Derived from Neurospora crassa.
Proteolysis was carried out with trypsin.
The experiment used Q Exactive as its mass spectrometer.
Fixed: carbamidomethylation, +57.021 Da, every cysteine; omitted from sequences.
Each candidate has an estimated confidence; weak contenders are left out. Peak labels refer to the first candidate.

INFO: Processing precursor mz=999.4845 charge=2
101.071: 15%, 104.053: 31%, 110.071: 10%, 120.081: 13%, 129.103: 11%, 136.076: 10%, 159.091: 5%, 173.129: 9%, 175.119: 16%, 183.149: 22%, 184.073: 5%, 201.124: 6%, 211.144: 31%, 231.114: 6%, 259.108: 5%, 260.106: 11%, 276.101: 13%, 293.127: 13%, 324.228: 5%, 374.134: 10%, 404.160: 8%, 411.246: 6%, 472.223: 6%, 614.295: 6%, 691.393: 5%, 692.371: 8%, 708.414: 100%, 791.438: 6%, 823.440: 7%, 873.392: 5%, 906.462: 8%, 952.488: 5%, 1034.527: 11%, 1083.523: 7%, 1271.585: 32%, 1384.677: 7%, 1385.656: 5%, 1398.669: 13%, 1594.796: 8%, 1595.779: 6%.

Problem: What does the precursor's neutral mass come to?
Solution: The value is 1996.954 Da, the product of (m/z − 1.00728) and 2.

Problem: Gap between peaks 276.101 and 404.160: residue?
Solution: A difference of 128.059 is observed; it matches glutamine (Q), residue mass 128.059.

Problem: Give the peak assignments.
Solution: {"708.414": "y6", "1271.585": "y11", "104.053": "imm(M)", "211.144": "int(PL)", "183.149": "int(PL-CO)", "175.119": "y1", "101.071": "imm(Q)", "276.101": "b3", "260.106": "int(MQ)", "110.071": "imm(H)", "173.129": "int(SL-CO)", "404.160": "b4", "1594.796": "y14", "1083.523": "y9", "1384.677": "y12", "823.440": "y7", "411.246": "y3", "201.124": "int(SL)", "614.295": "b6", "952.488": "y8", "691.393": "y6-NH3", "324.228": "int(PLI)"}

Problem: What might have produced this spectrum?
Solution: SGMQPLIGMMEDPSLHVR
Conf.: very high, 99%
Other possibilities: -

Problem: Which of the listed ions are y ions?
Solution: y1, y3, y6, y7, y8, y9, y11, y12 and y14.

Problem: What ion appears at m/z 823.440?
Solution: The peak at m/z 823.440 comes from y7, that is, the last 7 residues (DPSLHVR), charge 1+.

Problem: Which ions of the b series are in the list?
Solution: b3, b4 and b6.

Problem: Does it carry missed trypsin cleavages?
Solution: Missed sites: 0.